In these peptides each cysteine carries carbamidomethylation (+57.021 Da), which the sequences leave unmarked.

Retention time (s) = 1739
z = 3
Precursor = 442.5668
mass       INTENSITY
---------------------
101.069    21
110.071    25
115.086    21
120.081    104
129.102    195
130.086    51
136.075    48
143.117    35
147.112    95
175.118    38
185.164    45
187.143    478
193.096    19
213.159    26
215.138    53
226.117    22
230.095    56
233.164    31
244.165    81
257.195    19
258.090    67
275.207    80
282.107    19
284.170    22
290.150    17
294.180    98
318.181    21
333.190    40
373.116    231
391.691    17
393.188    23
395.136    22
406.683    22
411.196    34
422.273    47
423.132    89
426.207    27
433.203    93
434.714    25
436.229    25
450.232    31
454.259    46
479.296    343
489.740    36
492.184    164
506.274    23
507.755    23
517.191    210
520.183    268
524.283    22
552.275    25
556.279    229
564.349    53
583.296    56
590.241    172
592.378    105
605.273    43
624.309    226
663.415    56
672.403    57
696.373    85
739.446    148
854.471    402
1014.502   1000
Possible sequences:
1. TIPCDFIGFKK, secure
Formula: C62H96N14O16S
Theoretical neutral mass: 1324.6849 Da
Precursor error: -4.8 ppm
Bonds covered: 9 of 10
Stretches of unproven order: T1-I2
Ions assigned: y1 147.112, y2 275.207, y3 422.273, y4 479.296, y5 592.378, y6 739.446, y7 854.471, y8 1014.502, y8++ 507.755, y9++ 556.279, b2 215.138, y1-H2O 129.102, y1-NH3 130.086, y2-H2O 257.195, b3-H2O 294.180, a2 187.143, internal PC-CO 230.095, internal PC 258.090, internal FIG 318.181, internal GFK 333.190, internal PCD 373.116, internal CDF 423.132, internal DFIG 433.203, internal PCDF 520.183, imm(F) 120.081

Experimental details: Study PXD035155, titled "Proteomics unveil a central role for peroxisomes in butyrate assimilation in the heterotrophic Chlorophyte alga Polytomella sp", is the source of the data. Material from Polytomella sp. SAG 198.80 was analysed. The sample: strain: SAG 198.80; material: cells; medium: HBP medium with butyrate (1 gC/L); time: exponential growth phase. Digestion of the proteins employed trypsin. Acquisition instrument: Q Exactive HF.